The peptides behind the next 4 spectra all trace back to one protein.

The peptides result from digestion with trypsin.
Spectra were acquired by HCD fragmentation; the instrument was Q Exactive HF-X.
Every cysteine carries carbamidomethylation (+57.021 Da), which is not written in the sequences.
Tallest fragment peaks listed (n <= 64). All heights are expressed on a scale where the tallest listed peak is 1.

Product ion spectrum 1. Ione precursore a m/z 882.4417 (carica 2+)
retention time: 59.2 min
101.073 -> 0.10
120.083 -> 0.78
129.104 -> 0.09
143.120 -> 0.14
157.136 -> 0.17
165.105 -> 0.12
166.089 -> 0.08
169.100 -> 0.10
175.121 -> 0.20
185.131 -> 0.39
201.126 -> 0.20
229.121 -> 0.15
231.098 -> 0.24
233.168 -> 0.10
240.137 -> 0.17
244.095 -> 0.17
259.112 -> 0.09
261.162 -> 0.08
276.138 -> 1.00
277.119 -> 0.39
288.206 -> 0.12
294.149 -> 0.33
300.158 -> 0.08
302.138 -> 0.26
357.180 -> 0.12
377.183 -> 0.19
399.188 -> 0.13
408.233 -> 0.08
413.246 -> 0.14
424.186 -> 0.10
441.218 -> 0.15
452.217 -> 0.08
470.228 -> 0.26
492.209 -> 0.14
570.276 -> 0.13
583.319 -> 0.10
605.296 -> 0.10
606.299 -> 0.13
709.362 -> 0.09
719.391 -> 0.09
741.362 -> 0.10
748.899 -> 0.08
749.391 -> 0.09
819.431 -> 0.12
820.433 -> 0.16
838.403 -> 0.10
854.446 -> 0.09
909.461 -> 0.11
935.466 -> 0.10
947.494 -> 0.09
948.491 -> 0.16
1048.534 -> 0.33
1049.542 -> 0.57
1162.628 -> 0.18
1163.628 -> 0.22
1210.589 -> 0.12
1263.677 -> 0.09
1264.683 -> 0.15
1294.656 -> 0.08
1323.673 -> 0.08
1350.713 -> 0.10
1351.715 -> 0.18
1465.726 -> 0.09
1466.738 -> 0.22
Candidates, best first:
#1 TEAPAPAATSGNAALFQF: confident, 99%
Peak labels:
  166.089 y1 +F
  294.149 y2 +Q
  441.218 y3 +F
  1294.656 y13
  231.098 b2 +TE
  302.138 b3 +A
  399.188 b4 +P
  470.228 b5 +A
  709.362 b8 +PAA
  1210.589 b14
  1323.673 b15 +L
  276.138 y2-H2O
  277.119 y2-NH3
  424.186 y3-NH3
  452.217 b5-H2O
  240.137 internal-APA
  101.073 immonium Q
  120.083 immonium F

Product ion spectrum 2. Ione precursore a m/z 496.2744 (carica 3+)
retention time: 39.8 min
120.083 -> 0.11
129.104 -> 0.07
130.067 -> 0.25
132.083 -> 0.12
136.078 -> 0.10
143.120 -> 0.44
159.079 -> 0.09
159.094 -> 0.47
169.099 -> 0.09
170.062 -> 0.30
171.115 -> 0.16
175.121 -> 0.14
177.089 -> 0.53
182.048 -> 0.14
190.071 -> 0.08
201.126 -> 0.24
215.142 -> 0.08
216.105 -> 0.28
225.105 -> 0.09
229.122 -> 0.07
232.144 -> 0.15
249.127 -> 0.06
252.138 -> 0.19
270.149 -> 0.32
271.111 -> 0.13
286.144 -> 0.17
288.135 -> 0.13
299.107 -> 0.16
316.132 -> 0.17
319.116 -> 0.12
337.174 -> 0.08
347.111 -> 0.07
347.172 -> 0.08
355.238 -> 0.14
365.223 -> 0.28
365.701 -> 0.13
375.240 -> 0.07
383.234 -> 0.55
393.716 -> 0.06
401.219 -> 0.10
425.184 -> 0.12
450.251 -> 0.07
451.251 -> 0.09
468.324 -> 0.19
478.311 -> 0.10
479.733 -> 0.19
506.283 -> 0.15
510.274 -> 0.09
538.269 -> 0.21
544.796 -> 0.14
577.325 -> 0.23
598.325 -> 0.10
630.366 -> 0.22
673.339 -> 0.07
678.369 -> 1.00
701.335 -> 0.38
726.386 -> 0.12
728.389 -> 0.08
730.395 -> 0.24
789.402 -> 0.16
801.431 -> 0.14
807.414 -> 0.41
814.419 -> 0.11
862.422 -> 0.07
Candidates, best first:
#1 GIDISTVAPTGKN[Deamidated]GR: confident, 99%
Peak labels:
  175.121 y1 +R
  232.144 y2 +G
  347.172 y3 +N[Deamidated]
  730.395 y7
  365.701 y7++
  801.431 y8 +A
  401.219 y8++
  544.796 y11++ +STV
  171.115 b2 +GI
  286.144 b3 +D
  143.120 a2

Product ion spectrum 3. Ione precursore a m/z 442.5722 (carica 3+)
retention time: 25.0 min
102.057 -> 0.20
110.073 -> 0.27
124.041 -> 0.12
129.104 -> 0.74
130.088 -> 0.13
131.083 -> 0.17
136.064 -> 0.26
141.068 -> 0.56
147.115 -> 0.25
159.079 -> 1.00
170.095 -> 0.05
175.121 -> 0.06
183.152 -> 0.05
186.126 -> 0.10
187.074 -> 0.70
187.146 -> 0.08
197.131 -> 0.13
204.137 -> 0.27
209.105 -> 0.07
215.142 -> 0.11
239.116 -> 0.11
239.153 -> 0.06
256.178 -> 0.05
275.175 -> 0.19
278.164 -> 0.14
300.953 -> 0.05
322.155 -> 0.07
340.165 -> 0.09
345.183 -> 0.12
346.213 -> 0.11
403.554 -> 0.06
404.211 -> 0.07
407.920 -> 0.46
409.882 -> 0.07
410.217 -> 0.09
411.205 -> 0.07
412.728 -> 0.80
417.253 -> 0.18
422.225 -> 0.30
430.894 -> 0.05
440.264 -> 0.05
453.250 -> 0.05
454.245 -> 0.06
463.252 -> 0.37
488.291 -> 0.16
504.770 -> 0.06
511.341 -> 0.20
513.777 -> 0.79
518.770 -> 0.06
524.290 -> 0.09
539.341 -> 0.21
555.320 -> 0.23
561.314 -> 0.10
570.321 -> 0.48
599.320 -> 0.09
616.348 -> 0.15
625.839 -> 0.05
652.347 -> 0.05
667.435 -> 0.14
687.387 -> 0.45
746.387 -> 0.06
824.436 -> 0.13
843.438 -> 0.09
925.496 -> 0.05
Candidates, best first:
#1 GEITTHAQAAAAGK: confident, 99%
Peak labels:
  147.115 y1 +K
  204.137 y2 +G
  275.175 y3 +A
  346.213 y4 +A
  417.253 y5 +A
  488.291 y6 +A
  616.348 y7 +Q
  687.387 y8 +A
  412.728 y9++ +H
  925.496 y10 +T
  463.252 y10++
  513.777 y11++ +T
  570.321 y12++ +I
  187.074 b2 +GE
  129.104 y1-H2O
  130.088 y1-NH3
  186.126 y2-H2O
  599.320 y7-NH3
  404.211 y9-NH3++
  454.245 y10-H2O++
  504.770 y11-H2O++
  561.314 y12-H2O++
  625.839 y13-H2O++
  411.205 b8-NH3++
  159.079 a2
  187.146 internal-IT-CO
  197.131 internal-IT-H2O
  209.105 internal-HA
  215.142 internal-IT
  239.116 internal-TH
  322.155 internal-TTH-H2O
  340.165 internal-TTH
  453.250 internal-ITTH
  102.057 immonium E
  110.073 immonium H

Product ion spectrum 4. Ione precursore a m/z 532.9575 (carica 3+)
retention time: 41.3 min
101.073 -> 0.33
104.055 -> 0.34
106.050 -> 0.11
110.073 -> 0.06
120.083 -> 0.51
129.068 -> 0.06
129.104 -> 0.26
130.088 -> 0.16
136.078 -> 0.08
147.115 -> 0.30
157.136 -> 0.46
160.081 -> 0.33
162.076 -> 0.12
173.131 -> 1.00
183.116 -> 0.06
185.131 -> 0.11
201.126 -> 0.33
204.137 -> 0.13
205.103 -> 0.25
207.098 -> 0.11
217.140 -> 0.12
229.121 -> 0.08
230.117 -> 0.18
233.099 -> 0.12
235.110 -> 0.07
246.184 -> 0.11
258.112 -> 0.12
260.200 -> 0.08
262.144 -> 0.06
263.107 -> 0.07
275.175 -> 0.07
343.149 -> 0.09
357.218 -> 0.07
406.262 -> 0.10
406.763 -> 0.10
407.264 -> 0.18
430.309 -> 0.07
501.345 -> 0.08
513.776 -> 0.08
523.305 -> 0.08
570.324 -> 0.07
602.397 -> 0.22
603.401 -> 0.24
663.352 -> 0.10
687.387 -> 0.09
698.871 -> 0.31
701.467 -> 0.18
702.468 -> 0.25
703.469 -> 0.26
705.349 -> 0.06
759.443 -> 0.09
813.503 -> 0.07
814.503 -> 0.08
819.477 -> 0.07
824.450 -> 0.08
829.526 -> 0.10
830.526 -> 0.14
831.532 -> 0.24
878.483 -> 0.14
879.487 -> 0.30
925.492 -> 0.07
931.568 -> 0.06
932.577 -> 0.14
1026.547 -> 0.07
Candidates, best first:
#1 SIAGEITTHAQAAAAGK: confident, 99%
Peak labels:
  147.115 y1 +K
  204.137 y2 +G
  275.175 y3 +A
  687.387 y8
  824.450 y9 +H
  925.492 y10 +T
  1026.547 y11 +T
  513.776 y11++
  570.324 y12++ +I
  663.352 y14++ +GE
  698.871 y15++ +A
  201.126 b2 +SI
  129.104 y1-H2O
  130.088 y1-NH3
  183.116 b2-H2O
  173.131 a2
  258.112 internal-AGE
  101.073 immonium Q
  110.073 immonium H

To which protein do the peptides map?
Dihydrolipoamide acetyltransferase component of pyruvate dehydrogenase complex (RAK27_16750, A0AAW9K7Y3, Carnobacterium maltaromaticum).

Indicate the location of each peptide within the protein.
TEAPAPAATSGNAALFQF (94-111), GIDISTVAPTGKNGR (246-260), SIAGEITTHAQAAAAGK (430-446), GEITTHAQAAAAGK (433-446).

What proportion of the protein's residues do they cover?
9% of the protein: 50 of 542 residues.